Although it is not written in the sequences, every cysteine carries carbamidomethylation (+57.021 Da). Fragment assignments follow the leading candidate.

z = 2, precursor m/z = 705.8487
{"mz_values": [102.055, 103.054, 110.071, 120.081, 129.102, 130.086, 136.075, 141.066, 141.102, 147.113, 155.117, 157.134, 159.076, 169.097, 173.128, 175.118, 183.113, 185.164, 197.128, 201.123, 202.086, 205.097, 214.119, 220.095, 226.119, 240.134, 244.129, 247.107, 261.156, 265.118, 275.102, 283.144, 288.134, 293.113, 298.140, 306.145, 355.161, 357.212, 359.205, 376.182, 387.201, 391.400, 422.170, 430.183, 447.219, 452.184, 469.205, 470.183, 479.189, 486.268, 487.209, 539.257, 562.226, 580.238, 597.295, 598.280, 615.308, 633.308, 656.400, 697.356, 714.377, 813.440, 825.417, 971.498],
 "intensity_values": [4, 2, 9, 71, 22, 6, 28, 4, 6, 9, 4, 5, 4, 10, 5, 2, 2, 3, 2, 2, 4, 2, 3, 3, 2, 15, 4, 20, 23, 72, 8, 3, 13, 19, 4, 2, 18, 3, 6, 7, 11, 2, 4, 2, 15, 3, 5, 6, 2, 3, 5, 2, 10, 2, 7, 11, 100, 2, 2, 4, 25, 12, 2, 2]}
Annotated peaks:
| m/z | ion |
|---|---|
| 147.113 | y1 |
| 261.156 | y2 |
| 376.182 | y3 |
| 447.219 | y4 |
| 615.308 | y6 |
| 714.377 | y7 |
| 813.440 | y8 |
| 293.113 | b2 |
| 129.102 | y1-H2O |
| 130.086 | y1-NH3 |
| 244.129 | y2-NH3 |
| 597.295 | y6-H2O |
| 598.280 | y6-NH3 |
| 697.356 | y7-NH3 |
| 275.102 | b2-H2O |
| 422.170 | b3-H2O |
| 479.189 | b4-H2O |
| 580.238 | b5-H2O |
| 102.055 | a1 |
| 265.118 | a2 |
| 141.066 | internal GT-H2O |
| 141.102 | internal PA-CO |
| 159.076 | internal GT |
| 169.097 | internal PA |
| 173.128 | internal TV-CO |
| 183.113 | internal TV-H2O |
| 197.128 | internal VP |
| 201.123 | internal TV |
| 205.097 | internal FG |
| 240.134 | internal PAA |
| 288.134 | internal FGT-H2O |
| 306.145 | internal FGT |
| 355.161 | internal PAAD |
| 357.212 | internal GTVV |
| 469.205 | internal YFGT |
| 120.081 | Imm-F |
| 136.075 | Imm-Y |
Top candidate: EYFGTVVPAADNK
Match confidence: almost certain, 99%
Other possibilities: -
Calculated mass: 1409.6827 Da
Mass error: +0.1 ppm
Cleavages seen: 8 of 12
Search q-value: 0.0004
Measured neutral mass: 1409.683 Da
Residues whose order the peaks leave open: E1-Y2, F3-T5, P8-A9

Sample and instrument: The protease here was trypsin. The instrument was Q Exactive. Fragment m/z values are singly charged equivalents where a charge could be assigned, and as recorded otherwise.